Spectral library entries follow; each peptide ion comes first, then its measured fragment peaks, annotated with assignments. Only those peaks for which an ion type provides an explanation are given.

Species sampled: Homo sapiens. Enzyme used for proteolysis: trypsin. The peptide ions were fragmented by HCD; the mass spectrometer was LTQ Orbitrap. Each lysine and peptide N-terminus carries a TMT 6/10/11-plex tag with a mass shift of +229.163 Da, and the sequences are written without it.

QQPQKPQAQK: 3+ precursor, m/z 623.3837
230.170 100 whole tag
330.234 15 a1
358.229 38 b1
376.277 20 y1
425.217 2 int. PQAQ
458.293 8 a2
486.288 32 b2
504.335 9 y2
534.833 9 b5^2+
575.372 12 y3
579.374 4 y6^2+
583.375 5 int. PQK
647.387 6 b7^2+
647.891 6 b7^2+ M+1
683.404 3 a4
691.928 9 y8^2+
703.429 4 y4
711.403 6 b4
747.443 3 y9-17^2+
800.482 39 y5
Match confidence: 99%